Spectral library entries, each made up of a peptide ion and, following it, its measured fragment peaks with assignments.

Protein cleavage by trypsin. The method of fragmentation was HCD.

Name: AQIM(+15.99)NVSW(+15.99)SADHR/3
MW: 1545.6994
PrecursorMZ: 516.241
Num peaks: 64
101.071 4 imm(Q)
110.072 9 imm(H)
120.081 12
129.066 4
129.103 26
130.065 5
130.087 4
136.076 9
145.097 7
147.113 7
155.082 4
158.061 4
158.093 4 y1-NH3
166.050 10
169.134 4
173.092 5
175.087 36
175.119 40 y1
180.102 18
183.077 22 b2-NH3
185.165 5
186.124 8
197.129 10
200.103 35 b2
200.139 3
213.471 34
217.064 3
240.135 6
261.127 11 internal-IM(+15.99)
262.085 12 internal-M(+15.99)N
262.119 3 internal-SW(+15.99)-CO
272.172 4
276.168 4
290.114 4 internal-SW(+15.99)
294.168 5 y2-H2O
295.151 4 y2-NH3
311.172 4
312.178 100 y2
323.208 4
361.153 8 internal-M(+15.99)NV
372.158 5
375.170 8 internal-IM(+15.99)N
385.173 4 y6-H2O++
387.199 4
427.206 6 y3
485.251 7
488.246 10
498.239 8 y4
539.229 4
543.325 7
567.264 4 y5-H2O
585.274 34 y5
632.336 6
671.316 4
676.365 5
787.347 15 y6
819.382 7
834.378 10
856.370 5 y7-H2O
859.463 6
874.382 31 y7
905.416 13
973.445 4 y8
1087.491 9 y9
Estimated probability: 90%

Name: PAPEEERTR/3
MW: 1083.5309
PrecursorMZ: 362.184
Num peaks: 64
101.072 8
110.072 26
112.088 9 imm(R-NH3)
115.087 8
120.081 49
129.103 29
130.087 11
132.081 11
136.076 23
141.103 71 a2
143.118 11
147.113 22
158.093 9 y1-NH3
159.092 17
169.098 24 b2
170.060 38
171.150 7
175.119 62 y1
185.165 4
199.108 21 internal-PE-CO
201.123 6
207.113 6
216.638 8 y3++
218.150 8
227.103 19 internal-PE
235.120 7
246.156 7
248.161 4
252.138 8
267.116 10
274.188 10
276.167 7 y2
281.159 21 y4++
284.173 4
289.162 15
302.085 14
303.178 4
303.685 5
319.112 17
345.680 23 y5++
356.146 9 internal-PEE
374.214 4
390.211 7
395.230 6
410.202 12 y6++
414.210 4
450.214 12 y7-NH3++
458.728 100 y7++
466.277 6
494.247 41 y8++
537.279 26
544.285 8 y4-NH3
595.322 6
625.367 4
630.319 4
635.262 9 b6-H2O
673.324 15 y5-NH3
700.338 6
724.363 7
755.628 6
759.366 9
760.351 10
802.373 19 y6-NH3
811.396 10
Estimated probability: 99%